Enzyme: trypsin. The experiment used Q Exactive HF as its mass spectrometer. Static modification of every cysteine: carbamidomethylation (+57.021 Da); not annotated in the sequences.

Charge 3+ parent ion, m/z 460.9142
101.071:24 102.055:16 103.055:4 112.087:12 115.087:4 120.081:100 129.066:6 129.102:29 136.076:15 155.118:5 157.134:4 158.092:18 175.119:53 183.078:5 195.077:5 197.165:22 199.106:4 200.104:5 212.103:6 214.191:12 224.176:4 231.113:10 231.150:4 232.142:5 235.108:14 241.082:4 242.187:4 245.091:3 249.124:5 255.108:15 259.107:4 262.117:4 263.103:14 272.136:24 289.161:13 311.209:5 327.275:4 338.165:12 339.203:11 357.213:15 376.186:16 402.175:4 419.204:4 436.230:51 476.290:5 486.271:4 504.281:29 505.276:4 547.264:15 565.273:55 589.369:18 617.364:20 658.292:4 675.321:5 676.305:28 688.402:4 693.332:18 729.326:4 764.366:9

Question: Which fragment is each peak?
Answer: 175.119 y1 | 289.161 y2 | 436.230 y3 | 565.273 y4 | 693.332 y5 | 764.366 y6 | 242.187 b2 | 357.213 b3 | 504.281 b4 | 617.364 b5 | 688.402 b6 | 158.092 y1-NH3 | 272.136 y2-NH3 | 419.204 y3-NH3 | 547.264 y4-H2O | 675.321 y5-H2O | 676.305 y5-NH3 | 338.165 y5-H2O^2 | 224.176 b2-H2O | 339.203 b3-H2O | 486.271 b4-H2O | 214.191 a2 | 476.290 a4 | 589.369 a5 | 200.104 int AQ | 235.108 int DF-CO | 262.117 int FN | 263.103 int DF | 376.186 int LDF | 101.071 Q immonium | 102.055 E immonium | 112.087 R-NH3 immonium | 120.081 F immonium

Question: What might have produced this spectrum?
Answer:
1) KLDFLAQEFNR | 99%